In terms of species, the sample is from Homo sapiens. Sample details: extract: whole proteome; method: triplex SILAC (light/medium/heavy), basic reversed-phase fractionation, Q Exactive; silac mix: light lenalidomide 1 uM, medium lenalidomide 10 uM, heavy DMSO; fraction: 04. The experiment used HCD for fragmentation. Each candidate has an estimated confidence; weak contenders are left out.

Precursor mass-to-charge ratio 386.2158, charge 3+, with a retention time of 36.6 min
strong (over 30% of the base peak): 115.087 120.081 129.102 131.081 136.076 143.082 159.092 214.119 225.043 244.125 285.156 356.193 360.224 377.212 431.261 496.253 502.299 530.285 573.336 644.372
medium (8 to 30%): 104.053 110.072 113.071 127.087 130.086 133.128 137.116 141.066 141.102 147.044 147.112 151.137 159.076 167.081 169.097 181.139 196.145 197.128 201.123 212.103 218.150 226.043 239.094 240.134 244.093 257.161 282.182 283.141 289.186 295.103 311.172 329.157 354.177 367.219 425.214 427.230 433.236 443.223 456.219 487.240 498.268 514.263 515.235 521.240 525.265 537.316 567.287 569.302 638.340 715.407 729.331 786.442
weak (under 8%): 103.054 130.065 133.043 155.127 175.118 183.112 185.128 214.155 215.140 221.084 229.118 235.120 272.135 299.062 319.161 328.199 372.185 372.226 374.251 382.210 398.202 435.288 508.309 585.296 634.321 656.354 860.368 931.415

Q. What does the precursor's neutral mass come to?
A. In daltons, 1155.626, from (m/z − 1.00728) × 3.

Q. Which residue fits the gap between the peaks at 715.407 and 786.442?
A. The observed gap, 71.035, agrees with the residue mass of alanine (A), 71.037.

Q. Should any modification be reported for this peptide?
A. No reportable modification.

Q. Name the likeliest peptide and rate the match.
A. IAEGAAAAAAAAAK
ID confidence: 99%

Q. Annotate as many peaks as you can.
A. 129.10 = y(1)-18, 130.09 = y(1)-17, 147.11 = y(1), 185.13 = b(2), 201.12 = y(2)-17, 218.15 = y(2), 289.19 = y(3), 360.22 = y(4), 431.26 = y(5), 502.30 = y(6), 573.34 = y(7), 644.37 = y(8), 715.41 = y(9), 786.44 = y(10)
Probable second peptide in the scan: RDGWPAMC[Carbamidomethyl]IHGDK, 4+, precursor 386.43. Ions: 272.14 = b(2), 319.16 = y(3), 329.16 = b(3), 456.22 = y(4), 515.24 = b(4), 569.30 = y(5), 729.33 = y(6), 931.42 = y(8)